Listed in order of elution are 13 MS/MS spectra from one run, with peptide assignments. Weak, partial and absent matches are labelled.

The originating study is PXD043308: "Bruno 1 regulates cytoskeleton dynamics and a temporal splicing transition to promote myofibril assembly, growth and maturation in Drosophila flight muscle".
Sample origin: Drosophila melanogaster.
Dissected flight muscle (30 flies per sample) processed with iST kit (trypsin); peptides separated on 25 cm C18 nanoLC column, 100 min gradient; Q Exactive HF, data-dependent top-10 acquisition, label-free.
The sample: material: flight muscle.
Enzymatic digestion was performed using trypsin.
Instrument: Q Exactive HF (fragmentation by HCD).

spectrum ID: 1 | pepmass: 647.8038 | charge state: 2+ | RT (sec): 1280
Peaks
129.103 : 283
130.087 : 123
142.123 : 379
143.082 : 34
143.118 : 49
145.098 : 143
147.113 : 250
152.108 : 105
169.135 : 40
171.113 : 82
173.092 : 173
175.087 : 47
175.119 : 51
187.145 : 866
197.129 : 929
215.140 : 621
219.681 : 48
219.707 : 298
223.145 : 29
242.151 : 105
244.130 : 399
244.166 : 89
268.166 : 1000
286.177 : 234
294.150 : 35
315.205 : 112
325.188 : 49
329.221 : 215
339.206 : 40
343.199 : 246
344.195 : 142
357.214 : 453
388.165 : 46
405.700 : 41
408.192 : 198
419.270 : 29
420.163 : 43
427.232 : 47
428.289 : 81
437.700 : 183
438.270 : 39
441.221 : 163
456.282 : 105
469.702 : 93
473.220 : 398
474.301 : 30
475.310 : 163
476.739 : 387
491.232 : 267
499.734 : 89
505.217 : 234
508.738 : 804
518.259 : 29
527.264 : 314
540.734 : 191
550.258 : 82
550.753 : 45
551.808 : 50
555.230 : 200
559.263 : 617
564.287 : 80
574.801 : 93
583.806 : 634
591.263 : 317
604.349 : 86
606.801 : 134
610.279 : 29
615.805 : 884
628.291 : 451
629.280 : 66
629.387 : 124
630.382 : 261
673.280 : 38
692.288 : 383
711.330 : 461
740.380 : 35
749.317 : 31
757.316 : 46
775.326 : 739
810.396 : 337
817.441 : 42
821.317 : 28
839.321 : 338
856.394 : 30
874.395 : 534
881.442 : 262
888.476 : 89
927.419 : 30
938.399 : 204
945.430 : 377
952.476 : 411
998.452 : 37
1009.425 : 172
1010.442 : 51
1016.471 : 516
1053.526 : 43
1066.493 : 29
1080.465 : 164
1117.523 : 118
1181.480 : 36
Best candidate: ITAAVMHM[Dioxidation]GGM[Oxidation]K
Probability: 0.60
Lower-ranked matches: ITAAVM[Dioxidation]HMGGM[Oxidation]K 0.30
The peaks do not settle the modification site.
Interpreted peaks under the best match: 129.103 y1-H2O, 130.087 y1-NH3, 147.113 y1, 187.145 a2, 197.129 b2-H2O, 215.140 b2, 242.151 internal AAV, 244.130 internal TAA, 268.166 b3-H2O, 286.177 b3, 294.150 y2, 329.221 a4, 339.206 b4-H2O, 343.199 internal TAAV, 344.195 y4-CH4SO, 357.214 b4, 388.165 y7-CH4SO++, 408.192 y4, 420.163 y7++, 428.289 a5, 437.700 y8-CH4SO++, 438.270 b5-H2O, 456.282 b5, 469.702 y8++, 473.220 y9-CH4SO++, 505.217 y9++, 508.738 y10-CH4SO++, 540.734 y10++, 559.263 y11-CH4SO++, 591.263 y11++, 615.805 p-CH4SO++, 775.326 y7-CH4SO, 839.321 y7, 874.395 y8-CH4SO, 938.399 y8, 945.430 y9-CH4SO, 1009.425 y9, 1016.471 y10-CH4SO, 1080.465 y10, 1117.523 y11-CH4SO

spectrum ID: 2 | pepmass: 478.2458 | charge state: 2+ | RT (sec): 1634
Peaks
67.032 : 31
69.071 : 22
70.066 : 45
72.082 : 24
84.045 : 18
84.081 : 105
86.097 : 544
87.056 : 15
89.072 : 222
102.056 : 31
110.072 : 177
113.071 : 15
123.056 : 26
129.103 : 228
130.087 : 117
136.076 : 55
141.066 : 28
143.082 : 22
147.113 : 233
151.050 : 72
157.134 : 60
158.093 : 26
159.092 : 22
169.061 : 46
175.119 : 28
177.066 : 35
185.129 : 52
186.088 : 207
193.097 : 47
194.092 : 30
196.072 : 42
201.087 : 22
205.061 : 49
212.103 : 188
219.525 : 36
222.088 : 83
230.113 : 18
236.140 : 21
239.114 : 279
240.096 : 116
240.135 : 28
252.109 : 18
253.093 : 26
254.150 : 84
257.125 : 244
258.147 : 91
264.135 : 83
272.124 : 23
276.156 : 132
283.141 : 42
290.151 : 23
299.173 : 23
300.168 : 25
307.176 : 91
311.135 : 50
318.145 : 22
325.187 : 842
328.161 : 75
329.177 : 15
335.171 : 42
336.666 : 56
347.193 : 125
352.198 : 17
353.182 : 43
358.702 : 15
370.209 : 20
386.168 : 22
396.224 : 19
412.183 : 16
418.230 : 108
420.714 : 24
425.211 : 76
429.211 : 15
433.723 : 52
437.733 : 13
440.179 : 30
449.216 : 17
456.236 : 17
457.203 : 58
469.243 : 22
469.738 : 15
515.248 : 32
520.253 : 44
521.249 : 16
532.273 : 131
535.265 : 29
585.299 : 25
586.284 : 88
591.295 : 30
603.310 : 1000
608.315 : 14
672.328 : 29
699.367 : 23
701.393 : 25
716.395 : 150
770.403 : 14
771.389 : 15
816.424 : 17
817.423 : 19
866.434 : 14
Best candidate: none found

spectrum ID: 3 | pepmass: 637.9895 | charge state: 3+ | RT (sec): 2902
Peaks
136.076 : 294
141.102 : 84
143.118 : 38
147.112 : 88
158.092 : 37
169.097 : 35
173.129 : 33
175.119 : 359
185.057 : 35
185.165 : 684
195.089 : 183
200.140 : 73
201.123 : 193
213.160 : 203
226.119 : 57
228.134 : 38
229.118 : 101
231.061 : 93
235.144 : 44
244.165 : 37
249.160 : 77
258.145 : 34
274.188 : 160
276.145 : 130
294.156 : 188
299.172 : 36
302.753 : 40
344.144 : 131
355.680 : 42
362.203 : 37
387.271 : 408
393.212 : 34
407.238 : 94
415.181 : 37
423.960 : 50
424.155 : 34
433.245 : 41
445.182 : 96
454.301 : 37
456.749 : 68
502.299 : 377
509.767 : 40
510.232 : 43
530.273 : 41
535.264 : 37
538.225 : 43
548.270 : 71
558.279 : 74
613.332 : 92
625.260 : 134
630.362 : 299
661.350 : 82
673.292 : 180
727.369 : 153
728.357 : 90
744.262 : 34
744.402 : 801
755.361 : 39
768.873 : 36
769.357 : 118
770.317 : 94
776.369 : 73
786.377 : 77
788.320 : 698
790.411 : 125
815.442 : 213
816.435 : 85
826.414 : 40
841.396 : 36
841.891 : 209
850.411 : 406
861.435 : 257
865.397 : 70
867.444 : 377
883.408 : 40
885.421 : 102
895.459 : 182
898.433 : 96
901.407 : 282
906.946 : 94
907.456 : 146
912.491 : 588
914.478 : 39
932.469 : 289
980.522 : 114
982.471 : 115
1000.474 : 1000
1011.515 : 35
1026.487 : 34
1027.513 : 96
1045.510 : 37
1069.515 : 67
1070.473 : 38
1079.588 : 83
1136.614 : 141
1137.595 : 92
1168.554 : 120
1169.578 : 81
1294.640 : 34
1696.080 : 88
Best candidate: VLYSH[Carbamidomethyl]LDDPANQDIVR
Probability: 0.60
Lower-ranked matches: VLYSHLD[Carbamidomethyl]DPANQDIVR 0.10; something unlisted 0.30
The peaks do not settle the modification site.
Interpreted peaks under the best match: 136.076 imm Y, 141.102 internal PA-CO, 158.092 y1-NH3, 169.097 internal PA, 175.119 y1, 185.165 a2, 201.123 internal LD-CO, 213.160 b2, 229.118 internal LD, 231.061 internal DD, 274.188 y2, 344.144 internal LDD, 387.271 y3, 445.182 internal YSH[Carbamidomethyl], 456.749 y8++, 502.299 y4, 510.232 internal SH[Carbamidomethyl]LD, 538.225 internal H[Carbamidomethyl]LDD, 613.332 y5-NH3, 630.362 y5, 727.369 y6-NH3, 744.402 y6, 768.873 y13++, 815.442 y7, 841.396 y14-H2O++, 841.891 y14-NH3++, 850.411 y14++, 867.444 b7-H2O, 895.459 y8-NH3, 898.433 y15-NH3++, 906.946 y15++, 912.491 y8, 982.471 b8-H2O, 1000.474 b8, 1027.513 y9, 1168.554 b10

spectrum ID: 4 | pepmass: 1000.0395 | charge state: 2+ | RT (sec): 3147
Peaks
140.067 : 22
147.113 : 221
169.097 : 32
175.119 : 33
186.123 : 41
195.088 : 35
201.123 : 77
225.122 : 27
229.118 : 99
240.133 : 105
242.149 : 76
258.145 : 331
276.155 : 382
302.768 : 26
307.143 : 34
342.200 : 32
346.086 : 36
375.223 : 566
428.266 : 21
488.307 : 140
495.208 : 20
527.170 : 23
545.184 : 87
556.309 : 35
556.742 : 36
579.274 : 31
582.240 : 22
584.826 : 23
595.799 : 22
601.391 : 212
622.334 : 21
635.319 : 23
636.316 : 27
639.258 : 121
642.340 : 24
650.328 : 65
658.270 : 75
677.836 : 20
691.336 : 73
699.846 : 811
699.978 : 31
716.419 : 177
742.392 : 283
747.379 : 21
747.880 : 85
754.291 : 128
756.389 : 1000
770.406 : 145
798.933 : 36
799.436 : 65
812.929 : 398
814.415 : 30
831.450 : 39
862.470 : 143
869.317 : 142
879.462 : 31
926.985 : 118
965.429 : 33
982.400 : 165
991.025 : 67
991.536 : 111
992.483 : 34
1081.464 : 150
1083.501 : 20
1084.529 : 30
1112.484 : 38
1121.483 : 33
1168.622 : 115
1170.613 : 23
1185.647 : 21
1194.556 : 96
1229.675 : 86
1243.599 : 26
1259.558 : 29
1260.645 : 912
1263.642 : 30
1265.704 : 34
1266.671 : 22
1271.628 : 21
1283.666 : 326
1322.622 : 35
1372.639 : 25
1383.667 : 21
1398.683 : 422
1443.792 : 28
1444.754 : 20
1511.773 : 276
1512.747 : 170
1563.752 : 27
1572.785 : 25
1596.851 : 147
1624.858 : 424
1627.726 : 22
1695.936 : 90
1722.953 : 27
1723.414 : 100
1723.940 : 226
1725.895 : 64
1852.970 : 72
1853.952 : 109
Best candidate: LQK[Carbamidomethyl]EVDRLEDDLIVEK
Probability: 0.65
Lower-ranked matches: LQKE[Carbamidomethyl]VDRLEDDLIVEK 0.10; something unlisted 0.25
The peaks do not settle the modification site.
Interpreted peaks under the best match: 147.113 y1, 201.123 internal EV-CO, 225.122 b2-NH3, 229.118 internal EV, 242.149 b2, 258.145 y2-H2O, 276.155 y2, 342.200 internal DLI, 375.223 y3, 488.307 y4, 556.309 b4, 584.826 b9++, 601.391 y5, 642.340 b10++, 691.336 b11-NH3++, 699.846 b11++, 716.419 y6, 747.379 b12-H2O++, 747.880 b12-NH3++, 756.389 b12++, 770.406 b6, 812.929 b13++, 814.415 y7-NH3, 831.450 y7, 862.470 b14++, 879.462 y14++, 926.985 b15++, 991.025 p-H2O++, 991.536 p-NH3++, 1168.622 b9, 1229.675 y10, 1283.666 b10, 1398.683 b11, 1511.773 b12, 1596.851 a13, 1624.858 b13, 1695.936 a14, 1723.940 b14, 1852.970 b15

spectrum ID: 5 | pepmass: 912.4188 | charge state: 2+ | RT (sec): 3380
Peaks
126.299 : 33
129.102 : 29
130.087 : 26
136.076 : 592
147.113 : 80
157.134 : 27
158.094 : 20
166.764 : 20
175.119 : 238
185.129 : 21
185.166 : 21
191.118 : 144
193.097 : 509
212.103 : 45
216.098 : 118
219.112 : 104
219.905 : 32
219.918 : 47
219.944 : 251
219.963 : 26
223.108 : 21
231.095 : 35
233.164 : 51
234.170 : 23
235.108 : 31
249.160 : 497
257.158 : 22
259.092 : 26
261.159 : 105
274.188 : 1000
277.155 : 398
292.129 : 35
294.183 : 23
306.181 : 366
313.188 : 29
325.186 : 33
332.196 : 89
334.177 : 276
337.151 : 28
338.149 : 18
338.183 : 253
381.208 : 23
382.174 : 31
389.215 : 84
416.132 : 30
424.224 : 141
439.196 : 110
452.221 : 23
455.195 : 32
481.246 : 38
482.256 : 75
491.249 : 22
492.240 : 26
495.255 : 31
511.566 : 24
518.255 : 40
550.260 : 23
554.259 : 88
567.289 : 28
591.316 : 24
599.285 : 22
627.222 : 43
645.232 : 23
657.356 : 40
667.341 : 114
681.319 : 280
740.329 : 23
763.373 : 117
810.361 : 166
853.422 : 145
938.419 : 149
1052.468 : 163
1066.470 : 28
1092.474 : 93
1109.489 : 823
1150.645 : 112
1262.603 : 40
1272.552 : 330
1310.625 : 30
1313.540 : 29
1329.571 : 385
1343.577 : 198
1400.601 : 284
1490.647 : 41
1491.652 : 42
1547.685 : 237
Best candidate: not identified

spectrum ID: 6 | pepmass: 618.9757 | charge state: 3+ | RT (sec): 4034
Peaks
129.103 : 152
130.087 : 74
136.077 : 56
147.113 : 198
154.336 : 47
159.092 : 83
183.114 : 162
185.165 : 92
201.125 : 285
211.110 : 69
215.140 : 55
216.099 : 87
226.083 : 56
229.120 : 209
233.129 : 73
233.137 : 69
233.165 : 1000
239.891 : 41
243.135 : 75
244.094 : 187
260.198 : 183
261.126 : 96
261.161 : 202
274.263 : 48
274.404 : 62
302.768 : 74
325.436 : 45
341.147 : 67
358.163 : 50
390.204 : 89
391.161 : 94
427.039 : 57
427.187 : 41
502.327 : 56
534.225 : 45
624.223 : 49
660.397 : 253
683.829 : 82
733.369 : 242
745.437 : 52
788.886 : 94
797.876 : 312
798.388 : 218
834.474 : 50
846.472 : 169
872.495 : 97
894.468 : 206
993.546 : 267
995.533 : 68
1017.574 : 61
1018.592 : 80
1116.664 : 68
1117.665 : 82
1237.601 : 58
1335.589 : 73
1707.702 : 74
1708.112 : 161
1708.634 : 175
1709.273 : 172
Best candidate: FIEVEEDVGALQNELK with a sodium ion in place of a proton (+21.982 Da) (unlocalised)
Probability: 0.90
Interpreted peaks: 129.103 y1-H2O, 130.087 y1-NH3, 147.113 y1, 201.125 internal EV-CO, 211.110 internal EV-H2O, 215.140 internal IE-CO, 229.120 internal EV, 233.165 a2, 243.135 internal IE, 260.198 y2, 261.161 b2, 358.163 internal EVE, 390.204 b3, 683.829 y12++, 733.369 y13++, 788.886 y14-H2O++, 797.876 y14++, 894.468 y8, 993.546 y9, 1237.601 y11

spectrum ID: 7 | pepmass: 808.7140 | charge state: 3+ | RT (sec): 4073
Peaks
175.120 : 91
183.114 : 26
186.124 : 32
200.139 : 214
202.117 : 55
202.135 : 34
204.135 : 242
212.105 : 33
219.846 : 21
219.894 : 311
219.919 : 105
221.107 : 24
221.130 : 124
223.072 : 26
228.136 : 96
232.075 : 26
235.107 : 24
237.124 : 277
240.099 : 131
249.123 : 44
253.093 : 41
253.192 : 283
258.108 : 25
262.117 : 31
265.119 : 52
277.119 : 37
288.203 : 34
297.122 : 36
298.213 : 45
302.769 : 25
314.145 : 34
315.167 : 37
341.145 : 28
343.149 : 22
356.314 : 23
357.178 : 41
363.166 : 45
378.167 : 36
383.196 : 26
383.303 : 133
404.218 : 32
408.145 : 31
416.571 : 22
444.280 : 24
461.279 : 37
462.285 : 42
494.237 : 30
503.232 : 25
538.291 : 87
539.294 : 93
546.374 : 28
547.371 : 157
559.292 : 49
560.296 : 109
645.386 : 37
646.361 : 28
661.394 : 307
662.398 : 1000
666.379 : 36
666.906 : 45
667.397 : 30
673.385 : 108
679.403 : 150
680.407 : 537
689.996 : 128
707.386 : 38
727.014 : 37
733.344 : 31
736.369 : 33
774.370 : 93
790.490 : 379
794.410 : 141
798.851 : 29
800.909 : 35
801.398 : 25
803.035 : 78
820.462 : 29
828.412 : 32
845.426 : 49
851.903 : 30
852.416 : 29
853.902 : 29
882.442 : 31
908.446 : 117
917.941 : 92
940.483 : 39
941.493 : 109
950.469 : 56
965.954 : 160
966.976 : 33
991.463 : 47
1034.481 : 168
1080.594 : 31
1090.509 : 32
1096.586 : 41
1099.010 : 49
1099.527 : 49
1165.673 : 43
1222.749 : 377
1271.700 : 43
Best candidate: unknown

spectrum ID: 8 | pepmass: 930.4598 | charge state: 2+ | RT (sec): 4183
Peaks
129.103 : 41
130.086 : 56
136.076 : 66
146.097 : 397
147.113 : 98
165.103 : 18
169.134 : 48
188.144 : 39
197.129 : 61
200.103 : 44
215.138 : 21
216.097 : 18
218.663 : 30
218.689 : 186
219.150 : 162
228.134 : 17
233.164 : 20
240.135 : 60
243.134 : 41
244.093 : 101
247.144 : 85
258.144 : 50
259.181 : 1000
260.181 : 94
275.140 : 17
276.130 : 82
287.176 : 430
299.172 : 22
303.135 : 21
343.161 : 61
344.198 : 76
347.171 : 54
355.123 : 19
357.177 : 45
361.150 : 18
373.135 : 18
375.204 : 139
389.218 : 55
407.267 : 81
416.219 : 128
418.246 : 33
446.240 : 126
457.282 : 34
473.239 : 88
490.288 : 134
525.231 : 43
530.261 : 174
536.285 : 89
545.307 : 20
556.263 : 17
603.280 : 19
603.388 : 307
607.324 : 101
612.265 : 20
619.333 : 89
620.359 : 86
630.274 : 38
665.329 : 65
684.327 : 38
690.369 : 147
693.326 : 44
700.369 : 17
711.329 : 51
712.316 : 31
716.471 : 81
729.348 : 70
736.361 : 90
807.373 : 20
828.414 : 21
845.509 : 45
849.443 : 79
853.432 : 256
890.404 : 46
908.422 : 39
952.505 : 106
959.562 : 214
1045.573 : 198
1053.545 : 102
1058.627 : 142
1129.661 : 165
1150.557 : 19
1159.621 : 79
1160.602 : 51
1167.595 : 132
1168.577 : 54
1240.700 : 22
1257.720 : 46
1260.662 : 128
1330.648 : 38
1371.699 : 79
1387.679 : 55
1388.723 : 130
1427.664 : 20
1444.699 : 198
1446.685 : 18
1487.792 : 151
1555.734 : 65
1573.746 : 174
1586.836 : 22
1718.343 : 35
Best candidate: [Delta:H(2)C(2)]-LFEGGYNTVYAETLEK
Probability: 0.85
Lower-ranked matches: something unlisted 0.15
Monoisotopic mass: 1858.8989 Da
Intensity explained: 46%
Interpreted peaks: 129.103 y1-H2O, 130.086 y1-NH3, 136.076 imm Y, 147.113 y1, 197.129 internal TL-H2O, 215.138 internal TL, 216.097 internal NT, 243.134 internal LE, 244.093 internal EGG, 258.144 y2-H2O, 259.181 a2, 287.176 b2, 416.219 b3, 473.239 b4, 490.288 y4, 530.261 b5, 619.333 y5, 665.329 a6, 690.369 y6, 693.326 b6, 807.373 b7, 853.432 y7, 890.404 b8-H2O, 908.422 b8, 952.505 y8, 1053.545 y9, 1150.557 y10-NH3, 1167.595 y10, 1330.648 y11, 1387.679 y12, 1427.664 y13-NH3, 1444.699 y13, 1555.734 y14-H2O, 1573.746 y14

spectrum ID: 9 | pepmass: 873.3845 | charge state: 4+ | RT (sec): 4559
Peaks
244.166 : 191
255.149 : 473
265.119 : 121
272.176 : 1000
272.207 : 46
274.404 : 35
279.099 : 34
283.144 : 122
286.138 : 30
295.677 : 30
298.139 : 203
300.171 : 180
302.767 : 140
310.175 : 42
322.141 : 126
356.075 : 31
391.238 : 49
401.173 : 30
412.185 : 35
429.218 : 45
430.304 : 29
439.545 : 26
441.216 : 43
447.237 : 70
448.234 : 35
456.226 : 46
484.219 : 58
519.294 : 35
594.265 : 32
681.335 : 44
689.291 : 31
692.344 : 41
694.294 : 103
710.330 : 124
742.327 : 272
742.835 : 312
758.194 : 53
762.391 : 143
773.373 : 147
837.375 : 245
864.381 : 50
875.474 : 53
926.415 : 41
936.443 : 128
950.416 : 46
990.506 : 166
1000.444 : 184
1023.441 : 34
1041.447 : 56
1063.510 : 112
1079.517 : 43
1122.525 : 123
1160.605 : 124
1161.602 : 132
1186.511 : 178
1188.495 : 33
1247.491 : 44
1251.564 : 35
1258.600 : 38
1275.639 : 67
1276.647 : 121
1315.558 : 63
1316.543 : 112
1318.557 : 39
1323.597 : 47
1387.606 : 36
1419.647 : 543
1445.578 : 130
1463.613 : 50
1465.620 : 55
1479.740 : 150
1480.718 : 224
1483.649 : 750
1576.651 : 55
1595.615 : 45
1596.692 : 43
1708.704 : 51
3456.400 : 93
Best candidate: WIEFAPHVNMDYDGSMIPAEWYGWM[Oxidation]HYK with an M+1 precursor
Probability: 0.80
Lower-ranked matches: WIEFAPHVN[Deamidated]MDYDGSMIPAEWYGWM[Oxidation]HYK 0.10
Deamidation and a 13C precursor both add about 1 Da.
Interpreted peaks under the best match: 272.176 a2, 298.139 internal PAE, 300.171 b2, 310.175 y2, 429.218 b3, 441.216 b7++, 447.237 y3, 448.234 internal PHVN, 484.219 internal PAEW, 594.265 y4, 694.294 internal PHVNMD, 710.330 y11-CH4SO++, 742.327 y11++, 742.835 y11++ isotope, 773.373 y6-CH4SO, 837.375 y6, 864.381 y13++, 936.443 y7-CH4SO, 1000.444 y7, 1186.511 y8, 1251.564 y9-CH4SO, 1315.558 y9, 1318.557 b22-NH3++, 1323.597 b11-NH3, 1419.647 y11-CH4SO, 1465.620 y11-H2O, 1483.649 y11

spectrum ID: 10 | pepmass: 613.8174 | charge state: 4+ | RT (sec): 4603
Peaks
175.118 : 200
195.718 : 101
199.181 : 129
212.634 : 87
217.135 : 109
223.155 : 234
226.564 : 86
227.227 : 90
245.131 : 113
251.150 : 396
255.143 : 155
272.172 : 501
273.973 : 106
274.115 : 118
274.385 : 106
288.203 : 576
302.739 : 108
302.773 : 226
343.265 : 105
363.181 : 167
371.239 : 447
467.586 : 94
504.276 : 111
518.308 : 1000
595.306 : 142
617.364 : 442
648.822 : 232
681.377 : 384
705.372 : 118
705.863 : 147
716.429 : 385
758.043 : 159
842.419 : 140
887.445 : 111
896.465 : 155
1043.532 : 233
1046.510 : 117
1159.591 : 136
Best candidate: unassigned

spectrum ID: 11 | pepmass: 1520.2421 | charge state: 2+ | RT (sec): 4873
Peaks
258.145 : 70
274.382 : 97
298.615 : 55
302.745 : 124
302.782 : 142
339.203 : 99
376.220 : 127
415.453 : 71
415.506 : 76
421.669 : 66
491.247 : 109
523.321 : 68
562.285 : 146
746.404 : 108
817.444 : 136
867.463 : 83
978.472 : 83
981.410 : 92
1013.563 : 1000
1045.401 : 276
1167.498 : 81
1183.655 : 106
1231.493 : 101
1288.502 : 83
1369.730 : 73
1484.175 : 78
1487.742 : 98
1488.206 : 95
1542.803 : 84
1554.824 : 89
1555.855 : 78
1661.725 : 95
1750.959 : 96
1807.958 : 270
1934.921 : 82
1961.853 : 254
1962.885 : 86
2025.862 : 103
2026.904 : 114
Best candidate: DYFM[Oxidation]STHFWGPVANWGIPVAALADTQK with an M+1 precursor
Probability: 0.90
Monoisotopic mass: 3037.4433 Da
Intensity explained: 64%
Interpreted peaks: 258.145 y2-NH3, 339.203 internal PVAA, 376.220 y3, 491.247 y4, 523.321 internal PVAALA, 562.285 y5, 746.404 y7, 817.444 y8, 867.463 y17-NH3++, 981.410 b8-CH4SO, 1013.563 y10, 1045.401 b8, 1183.655 y12, 1231.493 b9, 1288.502 b10, 1369.730 y13, 1554.824 y15, 1750.959 y17, 1807.958 y18, 2025.862 b17

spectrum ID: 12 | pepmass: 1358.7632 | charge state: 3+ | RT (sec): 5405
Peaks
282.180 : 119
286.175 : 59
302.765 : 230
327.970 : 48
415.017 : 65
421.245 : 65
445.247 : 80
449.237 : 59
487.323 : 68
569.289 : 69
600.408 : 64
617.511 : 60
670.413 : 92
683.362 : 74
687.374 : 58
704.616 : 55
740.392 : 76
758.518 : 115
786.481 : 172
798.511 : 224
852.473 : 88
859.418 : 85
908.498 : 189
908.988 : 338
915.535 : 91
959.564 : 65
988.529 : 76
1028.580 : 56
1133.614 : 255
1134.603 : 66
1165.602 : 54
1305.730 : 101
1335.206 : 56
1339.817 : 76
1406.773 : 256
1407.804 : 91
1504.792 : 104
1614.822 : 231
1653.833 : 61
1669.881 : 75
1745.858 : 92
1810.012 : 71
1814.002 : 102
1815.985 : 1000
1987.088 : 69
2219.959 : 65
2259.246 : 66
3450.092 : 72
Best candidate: ATLYPYLLEKITPTLQELGIPTIEELGYDKPELALK with an M+1 precursor
Probability: 0.60
Lower-ranked matches: ATLYPYLLEKITPTLQ[Deamidated]ELGIPTIEELGYDKPELALK 0.25
Deamidation and a 13C precursor both add about 1 Da.
Interpreted peaks under the best match: 286.175 b3, 421.245 a4, 449.237 b4, 569.289 internal PTLQE, 670.413 y6, 683.362 internal PTIEEL, 798.511 y7, 908.498 y16++, 1133.614 y10, 1305.730 b11, 1406.773 b12, 1504.792 y13, 1815.985 y16

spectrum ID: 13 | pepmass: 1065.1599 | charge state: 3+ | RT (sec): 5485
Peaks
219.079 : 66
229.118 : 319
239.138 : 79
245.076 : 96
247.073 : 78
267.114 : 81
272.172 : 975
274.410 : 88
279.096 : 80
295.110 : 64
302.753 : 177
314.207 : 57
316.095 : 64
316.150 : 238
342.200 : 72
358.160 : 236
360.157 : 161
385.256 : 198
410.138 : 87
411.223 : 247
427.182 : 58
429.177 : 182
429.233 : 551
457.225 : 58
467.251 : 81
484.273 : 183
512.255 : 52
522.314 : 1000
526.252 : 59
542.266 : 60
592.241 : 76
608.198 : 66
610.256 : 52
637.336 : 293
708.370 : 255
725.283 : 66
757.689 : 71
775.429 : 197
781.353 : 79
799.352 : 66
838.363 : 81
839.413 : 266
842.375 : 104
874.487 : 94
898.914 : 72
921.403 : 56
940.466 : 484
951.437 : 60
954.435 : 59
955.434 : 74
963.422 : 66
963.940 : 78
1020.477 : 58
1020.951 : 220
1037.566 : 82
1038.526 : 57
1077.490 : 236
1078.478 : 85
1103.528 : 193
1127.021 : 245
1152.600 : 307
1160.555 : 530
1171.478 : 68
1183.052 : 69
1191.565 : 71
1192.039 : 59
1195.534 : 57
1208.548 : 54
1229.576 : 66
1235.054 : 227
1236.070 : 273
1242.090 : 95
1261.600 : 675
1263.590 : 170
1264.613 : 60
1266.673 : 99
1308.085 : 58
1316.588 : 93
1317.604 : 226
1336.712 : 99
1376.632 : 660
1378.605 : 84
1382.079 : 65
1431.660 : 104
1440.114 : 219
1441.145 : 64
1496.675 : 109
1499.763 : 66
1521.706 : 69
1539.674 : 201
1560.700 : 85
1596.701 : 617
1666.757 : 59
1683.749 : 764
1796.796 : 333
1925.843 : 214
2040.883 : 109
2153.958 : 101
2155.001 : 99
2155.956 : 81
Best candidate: SLIDMYSEVLDELSGYDTGYTMADHLPR with an M+2 precursor
Probability: 0.99
Monoisotopic mass: 3190.4475 Da
Intensity explained: 71%
Interpreted peaks: 219.079 internal DM-CO, 229.118 internal ID, 245.076 internal DE, 247.073 internal DM, 267.114 internal MY-CO, 272.172 y2, 279.096 internal YD, 295.110 internal MY, 314.207 b3, 316.150 internal SEV, 342.200 internal LID, 358.160 internal LDE, 360.157 internal IDM, 385.256 y3, 410.138 internal DMY, 411.223 b4-H2O, 429.233 b4, 457.225 internal EVLD, 522.314 y4, 542.266 b5-H2O, 637.336 y5, 708.370 y6, 839.413 y7, 842.375 y15++, 898.914 y16++, 921.403 b8-H2O, 940.466 y8, 954.435 y17-H2O++, 963.422 y17++, 1020.477 b9-H2O, 1020.951 y18++, 1077.490 y19++, 1103.528 y9, 1127.021 y20++, 1160.555 y10, 1183.052 y21-NH3++, 1191.565 y21++, 1235.054 y22++, 1261.600 y11, 1308.085 y23-NH3++, 1316.588 y23++, 1376.632 y12, 1521.706 y13-H2O, 1539.674 y13, 1596.701 y14, 1683.749 y15, 1796.796 y16, 1925.843 y17, 2040.883 y18, 2153.958 y19